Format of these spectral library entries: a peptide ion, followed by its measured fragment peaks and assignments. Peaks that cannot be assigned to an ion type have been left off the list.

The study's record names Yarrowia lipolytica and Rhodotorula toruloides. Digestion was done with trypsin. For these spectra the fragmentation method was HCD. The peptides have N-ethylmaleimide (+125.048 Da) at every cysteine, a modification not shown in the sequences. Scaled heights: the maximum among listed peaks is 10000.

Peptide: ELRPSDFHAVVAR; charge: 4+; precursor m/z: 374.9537
110.071 4427 (immonium H), 112.087 655 (immonium R-NH3), 120.080 1762 (immonium F), 175.119 2106 (y_1), 246.156 2606 (y_2), 285.136 1473 (int(FH)), 326.699 3688 (y_6²⁺), 345.226 2077 (y_3),
381.226 10000 (b_3-H2O), 400.234 1942 (y_7²⁺), 418.896 741 (y_11³⁺), 444.294 3685 (y_4), 456.220 643 (int(RPSD)), 456.592 652 (y_12³⁺), 457.746 992 (y_8²⁺), 482.736 683 (b_8-H2O²⁺),
501.265 2212 (y_9²⁺), 515.332 6899 (y_5), 518.255 1087 (b_9-H2O²⁺), 652.393 1327 (y_6), 680.337 761 (b_6-H2O), 827.407 1231 (b_7-H2O)
Estimated confidence: confident, 99%

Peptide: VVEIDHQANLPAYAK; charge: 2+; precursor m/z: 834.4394
136.075 2648 (immonium Y), 147.111 2363 (y_1), 171.150 3761 (a_2), 199.142 3056 (b_2), 218.151 4206 (y_2), 328.183 3519 (b_3), 381.214 4045 (y_3), 494.232 2418 (int(IDHQ)),
549.301 7645 (y_5), 556.797 3716 (y_10²⁺), 670.856 2684 (y_12²⁺), 735.371 3587 (y_13²⁺), 1006.476 4784 (b_9), 1119.569 10000 (b_10), 1287.666 3735 (b_12)
Estimated confidence: confident, 99%

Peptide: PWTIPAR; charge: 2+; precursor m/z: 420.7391
159.092 644 (immonium W), 175.118 1342 (y_1), 256.143 3442 (a_2), 284.138 2537 (b_2), 326.181 1432 (y_3-NH3), 343.207 2473 (y_3), 363.697 390 (y_6-NH3²⁺), 385.185 529 (b_3),
411.733 1274 (precursor-H2O²⁺), 456.291 1589 (y_4), 557.340 10000 (y_5), 725.412 412 (y_6-H2O), 743.418 5791 (y_6)
Estimated confidence: confident, 99%